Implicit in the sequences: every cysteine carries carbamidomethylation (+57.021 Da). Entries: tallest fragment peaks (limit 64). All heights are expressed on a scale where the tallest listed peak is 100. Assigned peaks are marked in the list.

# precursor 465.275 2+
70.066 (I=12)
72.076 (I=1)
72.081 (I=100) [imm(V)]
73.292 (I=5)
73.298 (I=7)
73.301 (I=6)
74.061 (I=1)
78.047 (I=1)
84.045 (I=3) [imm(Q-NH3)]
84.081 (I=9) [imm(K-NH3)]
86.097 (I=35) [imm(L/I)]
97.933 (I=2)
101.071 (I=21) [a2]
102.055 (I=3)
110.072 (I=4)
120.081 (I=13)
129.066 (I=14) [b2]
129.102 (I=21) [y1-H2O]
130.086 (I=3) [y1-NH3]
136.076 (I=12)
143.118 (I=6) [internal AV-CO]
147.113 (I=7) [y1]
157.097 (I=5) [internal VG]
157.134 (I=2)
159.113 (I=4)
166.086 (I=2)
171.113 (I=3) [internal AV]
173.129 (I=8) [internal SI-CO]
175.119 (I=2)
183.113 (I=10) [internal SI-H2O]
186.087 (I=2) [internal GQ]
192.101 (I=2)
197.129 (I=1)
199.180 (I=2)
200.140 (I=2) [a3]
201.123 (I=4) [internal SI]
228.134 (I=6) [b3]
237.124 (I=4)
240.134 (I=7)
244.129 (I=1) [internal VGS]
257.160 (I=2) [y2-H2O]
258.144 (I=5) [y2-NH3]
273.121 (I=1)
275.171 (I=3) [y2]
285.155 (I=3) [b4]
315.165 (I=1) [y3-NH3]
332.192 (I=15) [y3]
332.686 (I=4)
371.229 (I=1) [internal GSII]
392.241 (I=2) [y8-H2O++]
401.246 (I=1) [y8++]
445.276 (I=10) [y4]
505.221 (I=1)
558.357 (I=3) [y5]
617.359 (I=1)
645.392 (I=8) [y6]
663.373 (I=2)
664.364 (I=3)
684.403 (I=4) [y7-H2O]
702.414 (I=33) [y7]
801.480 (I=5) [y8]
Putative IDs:
#1 GAVGSIIGQK (prob. 99%)
Mods: none | Monoisotopic mass: 928.5342 Da | Matched intensity: 78% | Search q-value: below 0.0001 | Measured neutral mass: 928.535 Da

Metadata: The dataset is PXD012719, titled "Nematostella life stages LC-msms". Sample from Nematostella vectensis. Cleavage enzyme: trypsin. Fragmentation by HCD; spectra measured on Q Exactive.